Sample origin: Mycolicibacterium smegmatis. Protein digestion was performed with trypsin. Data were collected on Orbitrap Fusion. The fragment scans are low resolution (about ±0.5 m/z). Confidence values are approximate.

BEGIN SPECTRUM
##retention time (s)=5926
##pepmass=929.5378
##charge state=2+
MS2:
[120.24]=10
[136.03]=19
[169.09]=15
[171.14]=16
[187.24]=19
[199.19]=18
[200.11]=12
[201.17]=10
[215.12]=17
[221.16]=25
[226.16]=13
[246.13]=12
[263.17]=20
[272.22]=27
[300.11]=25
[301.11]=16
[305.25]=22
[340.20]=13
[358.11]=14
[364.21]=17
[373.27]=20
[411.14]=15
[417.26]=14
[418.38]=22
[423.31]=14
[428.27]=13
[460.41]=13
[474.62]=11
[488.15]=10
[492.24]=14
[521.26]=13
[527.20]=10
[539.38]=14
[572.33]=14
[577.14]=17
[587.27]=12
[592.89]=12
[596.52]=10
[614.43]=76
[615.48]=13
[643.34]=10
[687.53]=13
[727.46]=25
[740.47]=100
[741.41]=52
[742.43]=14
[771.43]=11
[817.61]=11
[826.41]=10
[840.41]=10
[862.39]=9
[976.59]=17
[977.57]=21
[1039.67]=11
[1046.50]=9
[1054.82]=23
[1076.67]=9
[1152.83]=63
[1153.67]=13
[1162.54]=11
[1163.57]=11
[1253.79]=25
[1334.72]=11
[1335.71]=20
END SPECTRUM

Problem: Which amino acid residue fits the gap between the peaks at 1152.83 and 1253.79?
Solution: It works out to 100.96, which fits threonine (T) (residue mass 101.05).

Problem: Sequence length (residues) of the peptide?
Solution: The peptide is 18 residues long.

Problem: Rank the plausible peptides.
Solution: YGITGLTPQTVLPVIGTK
Estimated probability: 99%

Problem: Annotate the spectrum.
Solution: 305.25 y3 | 418.38 y4 | 614.43 y6 | 727.46 y7 | 1152.83 y11 | 577.14 y11^2 | 1253.79 y12 | 221.16 b2 | 492.24 b5 | 417.26 b4-H2O | 615.48 y6 isotope | 1153.67 y11 isotope